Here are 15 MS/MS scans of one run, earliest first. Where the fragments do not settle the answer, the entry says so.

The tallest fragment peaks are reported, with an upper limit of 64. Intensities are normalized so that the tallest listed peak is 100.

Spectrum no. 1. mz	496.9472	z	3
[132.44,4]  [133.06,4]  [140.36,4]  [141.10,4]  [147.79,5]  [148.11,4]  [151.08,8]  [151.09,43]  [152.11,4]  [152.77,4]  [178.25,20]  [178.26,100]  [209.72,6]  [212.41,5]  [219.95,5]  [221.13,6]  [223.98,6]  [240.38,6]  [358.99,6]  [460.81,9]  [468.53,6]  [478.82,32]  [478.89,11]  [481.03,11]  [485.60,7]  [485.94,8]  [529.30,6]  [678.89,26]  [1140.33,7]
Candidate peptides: none found

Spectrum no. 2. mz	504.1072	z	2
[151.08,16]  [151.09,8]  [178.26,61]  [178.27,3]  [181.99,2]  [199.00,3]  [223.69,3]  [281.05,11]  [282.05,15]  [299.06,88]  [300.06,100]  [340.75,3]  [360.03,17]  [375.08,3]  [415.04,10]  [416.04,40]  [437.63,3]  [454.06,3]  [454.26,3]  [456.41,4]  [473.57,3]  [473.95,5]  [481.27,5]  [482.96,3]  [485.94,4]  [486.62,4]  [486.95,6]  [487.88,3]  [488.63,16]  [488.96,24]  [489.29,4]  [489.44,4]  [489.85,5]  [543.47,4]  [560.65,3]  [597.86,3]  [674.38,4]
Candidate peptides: no confident match

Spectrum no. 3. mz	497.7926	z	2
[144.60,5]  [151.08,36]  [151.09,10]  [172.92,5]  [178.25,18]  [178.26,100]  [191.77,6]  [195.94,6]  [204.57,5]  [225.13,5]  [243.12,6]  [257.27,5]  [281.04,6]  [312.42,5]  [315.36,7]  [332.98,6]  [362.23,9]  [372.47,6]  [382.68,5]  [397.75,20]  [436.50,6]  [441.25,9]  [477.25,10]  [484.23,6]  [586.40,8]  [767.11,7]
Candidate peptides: not identified

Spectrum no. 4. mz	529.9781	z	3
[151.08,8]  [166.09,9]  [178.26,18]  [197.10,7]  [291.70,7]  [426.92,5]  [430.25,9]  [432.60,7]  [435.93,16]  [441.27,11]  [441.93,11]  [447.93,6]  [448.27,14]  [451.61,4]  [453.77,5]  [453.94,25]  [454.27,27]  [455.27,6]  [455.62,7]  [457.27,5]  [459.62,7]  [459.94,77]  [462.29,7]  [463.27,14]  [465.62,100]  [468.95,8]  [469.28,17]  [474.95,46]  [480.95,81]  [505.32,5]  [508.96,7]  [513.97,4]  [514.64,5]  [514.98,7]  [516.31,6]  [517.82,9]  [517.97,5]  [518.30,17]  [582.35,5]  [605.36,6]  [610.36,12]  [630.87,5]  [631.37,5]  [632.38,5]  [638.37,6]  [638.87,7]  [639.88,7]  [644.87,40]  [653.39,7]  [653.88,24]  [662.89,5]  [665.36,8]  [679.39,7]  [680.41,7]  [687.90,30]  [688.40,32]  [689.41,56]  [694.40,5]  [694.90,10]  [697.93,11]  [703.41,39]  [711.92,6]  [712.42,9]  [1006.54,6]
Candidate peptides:
- GRVIRGQRKGAGSVF [fairly high, 90%]
Explained intensity: 24%; Bonds covered: 5 of 14
Ion assignments: {"166.09": "y1", "665.36": "y7", "1006.54": "y10", "638.37": "y12(2+)", "687.90": "y13(2+)", "291.70": "b5(2+)", "462.29": "b8(2+)", "711.92": "b14(2+)", "679.39": "y13-NH3(2+)", "197.10": "b2-NH3", "453.77": "b8-NH3(2+)", "517.82": "b9-NH3(2+)", "610.36": "b12-NH3(2+)", "653.39": "b13-H2O(2+)", "653.88": "b13-NH3(2+)", "703.41": "b14-NH3(2+)", "638.87": "y12(2+) M+1", "688.40": "y13(2+) M+1", "712.42": "b14(2+) M+1"}

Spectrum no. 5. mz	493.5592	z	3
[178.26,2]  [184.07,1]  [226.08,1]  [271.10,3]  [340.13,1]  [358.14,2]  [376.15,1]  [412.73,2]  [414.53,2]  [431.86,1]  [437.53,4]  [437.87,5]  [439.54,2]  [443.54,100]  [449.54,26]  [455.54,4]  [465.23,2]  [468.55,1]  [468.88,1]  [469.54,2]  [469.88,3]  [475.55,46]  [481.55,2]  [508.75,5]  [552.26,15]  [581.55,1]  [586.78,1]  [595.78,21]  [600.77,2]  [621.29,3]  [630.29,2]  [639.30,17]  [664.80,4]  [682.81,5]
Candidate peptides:
- GGSSSSSSYGSGRRF [fairly high, 90%]
Explained intensity: 27%; Bonds covered: 6 of 14
Ion assignments: {"465.23": "y8(2+)", "508.75": "y9(2+)", "552.26": "y10(2+)", "595.78": "y11(2+)", "639.30": "y12(2+)", "682.81": "y13(2+)", "455.54": "y13(3+)", "376.15": "b5", "586.78": "y11-H2O(2+)", "630.29": "y12-H2O(2+)", "184.07": "b3-H2O", "271.10": "b4-H2O", "358.14": "b5-H2O"}

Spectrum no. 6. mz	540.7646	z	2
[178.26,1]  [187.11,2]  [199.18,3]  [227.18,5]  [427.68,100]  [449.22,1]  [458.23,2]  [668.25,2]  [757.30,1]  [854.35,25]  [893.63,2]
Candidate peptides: unknown

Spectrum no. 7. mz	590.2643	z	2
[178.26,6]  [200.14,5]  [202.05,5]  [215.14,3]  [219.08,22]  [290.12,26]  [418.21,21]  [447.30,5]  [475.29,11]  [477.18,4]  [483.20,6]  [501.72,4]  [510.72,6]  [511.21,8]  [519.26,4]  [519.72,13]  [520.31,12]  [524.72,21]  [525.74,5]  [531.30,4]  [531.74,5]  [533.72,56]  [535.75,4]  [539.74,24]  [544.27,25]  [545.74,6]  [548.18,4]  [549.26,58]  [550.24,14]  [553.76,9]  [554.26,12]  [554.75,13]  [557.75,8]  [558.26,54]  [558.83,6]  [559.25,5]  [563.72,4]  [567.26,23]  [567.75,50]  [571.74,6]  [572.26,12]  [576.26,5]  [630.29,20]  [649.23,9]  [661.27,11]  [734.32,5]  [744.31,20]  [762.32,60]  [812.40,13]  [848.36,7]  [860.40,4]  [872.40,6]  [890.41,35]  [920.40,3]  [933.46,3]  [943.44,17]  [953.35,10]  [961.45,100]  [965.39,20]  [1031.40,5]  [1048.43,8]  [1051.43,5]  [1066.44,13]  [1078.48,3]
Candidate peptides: none found

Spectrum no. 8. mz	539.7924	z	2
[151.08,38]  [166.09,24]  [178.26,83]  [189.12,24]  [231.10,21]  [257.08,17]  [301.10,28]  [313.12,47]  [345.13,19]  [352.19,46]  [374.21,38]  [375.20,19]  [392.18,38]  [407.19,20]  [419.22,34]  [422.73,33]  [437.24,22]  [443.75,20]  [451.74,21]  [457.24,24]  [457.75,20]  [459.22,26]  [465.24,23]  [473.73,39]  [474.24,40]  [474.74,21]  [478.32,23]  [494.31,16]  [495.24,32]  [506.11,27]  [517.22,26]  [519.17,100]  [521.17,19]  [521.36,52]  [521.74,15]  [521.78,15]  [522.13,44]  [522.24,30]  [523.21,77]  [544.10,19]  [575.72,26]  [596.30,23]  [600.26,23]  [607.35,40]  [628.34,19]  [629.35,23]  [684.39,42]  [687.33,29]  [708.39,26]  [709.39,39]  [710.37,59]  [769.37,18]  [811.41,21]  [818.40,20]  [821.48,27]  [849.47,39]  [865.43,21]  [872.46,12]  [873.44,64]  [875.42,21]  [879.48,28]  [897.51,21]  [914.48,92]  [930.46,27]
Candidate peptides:
- QEIKDIYGL [fairly high, 95%]
Explained intensity: 22%; Bonds covered: 5 of 8
Ion assignments: {"189.12": "y2", "352.19": "y3", "708.39": "y6", "821.48": "y7", "474.24": "b8(2+)", "596.30": "b5-H2O", "709.39": "b6-H2O", "710.37": "b6-NH3", "872.46": "b7-H2O", "873.44": "b7-NH3", "930.46": "b8-NH3", "465.24": "b8-H2O(2+)", "392.18": "internal DIY"}

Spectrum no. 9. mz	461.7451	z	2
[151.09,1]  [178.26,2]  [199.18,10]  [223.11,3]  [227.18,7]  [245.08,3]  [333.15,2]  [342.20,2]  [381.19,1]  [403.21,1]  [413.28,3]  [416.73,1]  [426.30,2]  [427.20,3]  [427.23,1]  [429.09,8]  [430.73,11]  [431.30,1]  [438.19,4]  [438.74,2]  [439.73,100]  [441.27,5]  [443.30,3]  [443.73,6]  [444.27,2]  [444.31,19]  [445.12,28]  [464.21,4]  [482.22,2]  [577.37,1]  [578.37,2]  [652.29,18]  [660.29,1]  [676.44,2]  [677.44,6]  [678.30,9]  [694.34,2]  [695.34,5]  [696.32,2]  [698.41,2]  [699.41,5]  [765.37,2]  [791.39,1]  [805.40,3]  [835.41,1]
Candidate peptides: not identified

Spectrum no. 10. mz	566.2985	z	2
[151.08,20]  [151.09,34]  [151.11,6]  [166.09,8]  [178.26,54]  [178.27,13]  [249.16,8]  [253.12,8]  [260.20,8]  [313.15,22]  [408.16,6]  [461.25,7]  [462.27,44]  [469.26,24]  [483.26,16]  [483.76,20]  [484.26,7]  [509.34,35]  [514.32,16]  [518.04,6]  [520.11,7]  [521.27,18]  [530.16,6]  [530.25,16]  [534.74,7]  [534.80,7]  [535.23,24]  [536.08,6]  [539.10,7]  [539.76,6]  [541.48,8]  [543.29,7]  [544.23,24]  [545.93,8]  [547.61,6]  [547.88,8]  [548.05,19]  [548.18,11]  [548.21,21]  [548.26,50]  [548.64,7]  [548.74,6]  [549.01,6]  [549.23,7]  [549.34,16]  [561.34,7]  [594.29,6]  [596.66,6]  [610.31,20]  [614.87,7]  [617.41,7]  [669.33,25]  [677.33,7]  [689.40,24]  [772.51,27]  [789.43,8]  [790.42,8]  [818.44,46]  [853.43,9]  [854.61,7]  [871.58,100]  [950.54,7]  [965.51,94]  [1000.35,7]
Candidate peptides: no peptide assigned
Some peaks fit a peptide that may have been co-isolated: KYGIVQEFF, charge 2, m/z 565.80; its peaks: y1 166.09, y2 313.15, b4 462.27, b5 561.34, y5 669.33, b6 689.40, b7 818.44, b8 965.51

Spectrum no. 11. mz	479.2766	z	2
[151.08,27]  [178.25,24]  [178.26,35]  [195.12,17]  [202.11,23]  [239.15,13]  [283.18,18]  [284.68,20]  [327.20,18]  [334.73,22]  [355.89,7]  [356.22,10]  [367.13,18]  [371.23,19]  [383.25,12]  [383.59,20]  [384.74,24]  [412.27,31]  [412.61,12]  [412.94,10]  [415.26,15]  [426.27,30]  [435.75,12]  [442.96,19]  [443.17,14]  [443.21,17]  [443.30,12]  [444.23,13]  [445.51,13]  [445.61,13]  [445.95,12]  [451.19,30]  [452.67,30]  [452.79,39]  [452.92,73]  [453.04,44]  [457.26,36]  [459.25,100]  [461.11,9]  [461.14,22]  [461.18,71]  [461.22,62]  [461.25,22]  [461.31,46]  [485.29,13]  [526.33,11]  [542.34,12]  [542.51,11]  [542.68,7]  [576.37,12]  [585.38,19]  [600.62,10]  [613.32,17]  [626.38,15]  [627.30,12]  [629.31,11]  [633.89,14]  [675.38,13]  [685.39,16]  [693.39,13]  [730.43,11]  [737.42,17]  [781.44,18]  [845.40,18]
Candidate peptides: no reliable match

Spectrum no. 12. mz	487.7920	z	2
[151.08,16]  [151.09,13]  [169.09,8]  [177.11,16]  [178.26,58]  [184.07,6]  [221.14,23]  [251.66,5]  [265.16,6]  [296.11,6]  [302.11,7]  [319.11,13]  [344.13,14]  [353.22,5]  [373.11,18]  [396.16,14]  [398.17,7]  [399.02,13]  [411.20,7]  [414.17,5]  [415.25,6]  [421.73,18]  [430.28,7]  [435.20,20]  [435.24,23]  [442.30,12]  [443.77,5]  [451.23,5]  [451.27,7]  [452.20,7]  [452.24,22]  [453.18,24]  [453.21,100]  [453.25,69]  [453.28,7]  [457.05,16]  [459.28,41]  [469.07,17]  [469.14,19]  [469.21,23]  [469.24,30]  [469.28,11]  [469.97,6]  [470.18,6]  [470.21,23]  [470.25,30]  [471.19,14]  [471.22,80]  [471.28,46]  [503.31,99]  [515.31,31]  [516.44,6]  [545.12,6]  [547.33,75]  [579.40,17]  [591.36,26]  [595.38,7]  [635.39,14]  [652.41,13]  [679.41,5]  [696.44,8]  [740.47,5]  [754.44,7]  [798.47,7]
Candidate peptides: no peptide assigned

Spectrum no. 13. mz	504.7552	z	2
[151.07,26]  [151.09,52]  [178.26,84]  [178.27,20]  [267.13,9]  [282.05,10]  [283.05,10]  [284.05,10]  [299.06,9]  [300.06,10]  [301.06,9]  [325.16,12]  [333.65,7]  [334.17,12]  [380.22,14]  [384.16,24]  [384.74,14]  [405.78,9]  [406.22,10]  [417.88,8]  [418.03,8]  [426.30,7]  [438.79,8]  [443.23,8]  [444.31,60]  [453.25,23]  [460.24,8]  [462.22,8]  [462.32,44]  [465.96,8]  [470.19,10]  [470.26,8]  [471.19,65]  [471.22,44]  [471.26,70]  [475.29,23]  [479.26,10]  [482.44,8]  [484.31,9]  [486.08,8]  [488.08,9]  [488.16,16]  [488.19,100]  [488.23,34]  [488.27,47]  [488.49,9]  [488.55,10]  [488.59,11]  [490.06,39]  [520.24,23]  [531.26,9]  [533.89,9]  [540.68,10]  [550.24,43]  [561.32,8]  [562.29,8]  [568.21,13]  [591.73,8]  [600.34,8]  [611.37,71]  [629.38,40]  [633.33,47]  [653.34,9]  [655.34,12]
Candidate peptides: no reliable match

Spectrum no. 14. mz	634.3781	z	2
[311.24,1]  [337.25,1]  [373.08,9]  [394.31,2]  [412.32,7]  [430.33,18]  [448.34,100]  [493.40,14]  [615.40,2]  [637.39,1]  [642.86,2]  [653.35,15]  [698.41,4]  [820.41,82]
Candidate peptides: none found

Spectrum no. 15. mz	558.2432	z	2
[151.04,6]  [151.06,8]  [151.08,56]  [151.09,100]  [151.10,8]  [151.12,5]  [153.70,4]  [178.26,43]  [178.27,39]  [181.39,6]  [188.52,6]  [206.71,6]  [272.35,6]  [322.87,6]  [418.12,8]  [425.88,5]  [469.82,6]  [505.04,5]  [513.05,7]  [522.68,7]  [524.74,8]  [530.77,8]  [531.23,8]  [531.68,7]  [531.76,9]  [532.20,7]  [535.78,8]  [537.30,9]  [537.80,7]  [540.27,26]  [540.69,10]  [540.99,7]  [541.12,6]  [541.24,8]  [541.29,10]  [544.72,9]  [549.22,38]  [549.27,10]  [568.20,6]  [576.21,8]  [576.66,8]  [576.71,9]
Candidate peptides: no peptide assigned

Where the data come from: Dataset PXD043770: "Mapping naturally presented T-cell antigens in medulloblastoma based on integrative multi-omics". The sample was prepared from Homo sapiens. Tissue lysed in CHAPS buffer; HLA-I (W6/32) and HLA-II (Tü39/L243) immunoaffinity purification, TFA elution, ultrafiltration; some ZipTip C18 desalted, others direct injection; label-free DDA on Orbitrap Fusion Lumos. No protease step here; the peptides were measured undigested. Acquisition: CID on Orbitrap Fusion Lumos.